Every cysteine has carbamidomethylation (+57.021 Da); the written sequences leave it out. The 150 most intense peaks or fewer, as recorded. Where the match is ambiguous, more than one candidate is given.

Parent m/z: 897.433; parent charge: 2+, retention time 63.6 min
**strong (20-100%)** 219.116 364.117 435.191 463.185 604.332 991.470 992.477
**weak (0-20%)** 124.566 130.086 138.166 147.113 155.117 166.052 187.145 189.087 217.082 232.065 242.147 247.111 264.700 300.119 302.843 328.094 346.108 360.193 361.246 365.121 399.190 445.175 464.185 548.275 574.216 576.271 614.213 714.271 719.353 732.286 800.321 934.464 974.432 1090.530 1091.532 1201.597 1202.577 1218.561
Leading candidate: SEM(ox)VIQVGTNDNETIK (prob. 0.99)
Calculated mass: 1792.8513 Da | Share of listed intensity explained: 78% | Cleavages seen: 10 of 15 | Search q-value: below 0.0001
Fragment assignments: 364.12 b3, 463.19 b4, 991.47 y9, 219.12 internal M(ox)V-28, 992.48 y9 isotope, 435.19 a4, 604.33 y5, 217.08 b2, 247.11 internal M(ox)V, 1090.53 y10, 346.11 b3-18, 360.19 internal M(ox)VI, 147.11 y1, 300.12 b3-64, 445.18 b4-18, 464.19 b4 isotope, 361.25 y3, 1091.53 y10 isotope, 576.27 b5, 365.12 b3 isotope, 548.28 a5, 130.09 y1-17, 719.35 y6, 399.19 b4-64, 189.09 a2

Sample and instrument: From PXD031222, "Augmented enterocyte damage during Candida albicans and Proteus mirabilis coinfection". Species listed for the study: Candida albicans and Proteus mirabilis HI4320. Proteins were cut into peptides with trypsin. The instrument in this experiment was Q Exactive HF.